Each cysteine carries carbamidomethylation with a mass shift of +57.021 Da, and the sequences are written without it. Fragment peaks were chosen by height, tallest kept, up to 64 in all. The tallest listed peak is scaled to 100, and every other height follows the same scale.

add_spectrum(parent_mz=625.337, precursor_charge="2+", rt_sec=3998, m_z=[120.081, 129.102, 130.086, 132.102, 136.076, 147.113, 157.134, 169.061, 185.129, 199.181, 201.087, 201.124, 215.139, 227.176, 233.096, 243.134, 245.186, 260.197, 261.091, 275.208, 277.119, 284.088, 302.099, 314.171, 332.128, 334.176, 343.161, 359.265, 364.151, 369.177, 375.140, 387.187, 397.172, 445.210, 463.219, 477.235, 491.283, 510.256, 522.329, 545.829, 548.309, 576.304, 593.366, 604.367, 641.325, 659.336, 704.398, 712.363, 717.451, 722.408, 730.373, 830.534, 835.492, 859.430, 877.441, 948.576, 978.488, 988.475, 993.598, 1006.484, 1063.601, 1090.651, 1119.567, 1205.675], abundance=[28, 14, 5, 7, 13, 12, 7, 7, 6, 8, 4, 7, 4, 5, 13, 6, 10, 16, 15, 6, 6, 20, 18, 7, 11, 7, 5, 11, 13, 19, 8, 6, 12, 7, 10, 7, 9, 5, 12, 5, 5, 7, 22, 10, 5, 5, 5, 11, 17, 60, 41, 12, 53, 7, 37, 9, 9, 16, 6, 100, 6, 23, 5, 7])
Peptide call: EGDLLEAYVLK - very strong, 99%
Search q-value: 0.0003
Peak assignments: y1-H2O 129.102; y1-NH3 130.086; Y immonium 136.076; y1 147.113; b2-H2O 169.061; y2 260.197; b3-H2O 284.088; b3 302.099; internal LEA 314.171; internal AYV 334.176; y3 359.265; internal EAY 364.151; b4-H2O 397.172; internal EAYV 463.219; internal LEAY 477.235; b5-H2O 510.256; y4 522.329; y5 593.366; y6-H2O 704.398; y6 722.408; y7 835.492; y8 948.576; y9 1063.601

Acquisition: For digestion, trypsin was used. The mass spectrometer used for acquisition was Orbitrap Exploris 480.